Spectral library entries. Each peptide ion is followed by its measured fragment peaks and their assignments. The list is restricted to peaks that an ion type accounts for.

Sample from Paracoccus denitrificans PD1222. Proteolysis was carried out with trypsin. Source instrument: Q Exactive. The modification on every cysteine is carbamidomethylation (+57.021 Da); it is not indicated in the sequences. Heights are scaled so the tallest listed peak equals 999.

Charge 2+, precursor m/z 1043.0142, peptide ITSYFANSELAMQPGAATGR
(175.119 34) (y1)
(187.144 48) (a2)
(197.129 36) (b2-H2O)
(215.139 47) (b2)
(232.141 108) (y2)
(251.103 27) (internal SY)
(284.160 145) (b3-H2O)
(333.190 102) (y3)
(398.170 43) (internal SYF)
(404.226 115) (y4)
(447.224 30) (b4-H2O)
(475.261 26) (y5)
(499.220 75) (internal TSYF)
(532.287 42) (y6)
(612.315 32) (y7-NH3)
(629.337 999) (y7)
(757.395 260) (y8)
(888.437 291) (y9)
(959.473 318) (y10)
(1072.565 207) (y11)
(1201.603 192) (y12)
(1288.635 172) (y13)
(1402.677 307) (y14)
(1456.692 39) (b13)
(1473.720 270) (y15)
Chance of being right: 90%

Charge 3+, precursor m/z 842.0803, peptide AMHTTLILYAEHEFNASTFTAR
(175.090 286) (a2)
(175.119 303) (y1)
(187.144 98) (internal TL-CO)
(201.088 98) (internal AE)
(203.086 72) (b2)
(203.103 69) (internal TT)
(215.139 337) (internal TL)
(239.113 393) (internal HT)
(322.133 353) (b3-H2O)
(340.143 999) (b3)
(441.193 279) (b4)
(637.315 143) (b6-H2O)
(640.805 415) (y11++)
(655.324 305) (b6)
(682.356 227) (y6)
(705.325 107) (y12++)
(753.391 249) (y7)
(768.408 307) (b7)
(774.723 112) (y20+++)
(775.056 250) (y20+++ isotope)
(836.404 95) (parent-NH3+++)
(867.433 425) (y8)
(881.494 122) (b8)
(935.464 160) (y16++)
(1014.503 944) (y9)
(1042.532 351) (y18++)
(1044.553 118) (b9)
(1093.057 419) (y19++)
(1143.541 707) (y10)
(1161.581 97) (y20++)
(1244.632 101) (b11)
(1280.613 531) (y11)
(1409.642 104) (y12)
(1480.675 280) (y13)
(1643.749 105) (y14)
Chance of being right: 99%

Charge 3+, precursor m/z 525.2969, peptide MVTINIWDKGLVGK
(129.103 240) (y1-H2O)
(147.113 113) (y1)
(159.092 177) (W immonium)
(203.122 999) (a2)
(204.134 165) (y2)
(231.117 188) (b2)
(303.203 62) (y3)
(473.310 56) (y5)
(565.319 42) (y10++)
(601.403 59) (y6)
(672.392 47) (y12++)
(716.434 72) (y7)
(902.509 316) (y8)
(1129.635 127) (y10)
Chance of being right: 99%